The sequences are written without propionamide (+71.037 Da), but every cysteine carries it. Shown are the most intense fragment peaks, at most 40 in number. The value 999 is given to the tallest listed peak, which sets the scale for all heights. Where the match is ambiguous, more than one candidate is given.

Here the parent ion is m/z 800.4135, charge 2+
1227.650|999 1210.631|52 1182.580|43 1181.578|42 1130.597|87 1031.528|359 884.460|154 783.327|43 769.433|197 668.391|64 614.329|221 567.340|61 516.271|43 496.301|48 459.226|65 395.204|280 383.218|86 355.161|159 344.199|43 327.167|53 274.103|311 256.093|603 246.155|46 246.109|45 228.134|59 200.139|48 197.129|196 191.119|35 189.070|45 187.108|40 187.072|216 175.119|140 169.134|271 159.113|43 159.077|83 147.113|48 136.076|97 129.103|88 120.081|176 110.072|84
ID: DASVPVFDTTAIHAR (confident)
Modifications: none | Formula: C70H110N20O23 | Intensity explained: 85% | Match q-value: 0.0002 | Observed mass: 1598.812 Da
Peak labels: 175.119 = y1 | 246.155 = y2 | 383.218 = y3 | 496.301 = y4 | 567.340 = y5 | 668.391 = y6 | 769.433 = y7 | 884.460 = y8 | 1031.528 = y9 | 516.271 = y9^2 | 1130.597 = y10 | 1227.650 = y11 | 614.329 = y11^2 | 187.072 = b2 | 274.103 = b3 | 1210.631 = y11-17 | 256.093 = b3-18 | 355.161 = b4-18 | 159.077 = a2 | 246.109 = a3 | 159.113 = internal-SV-28 | 169.134 = internal-VP-28 | 187.108 = internal-SV | 197.129 = internal-VP | 344.199 = internal-PVF | 459.226 = internal-PVFD | 110.072 = imm H | 120.081 = imm F

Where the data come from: enzyme=trypsin. The mass spectrometer used for acquisition was Q Exactive.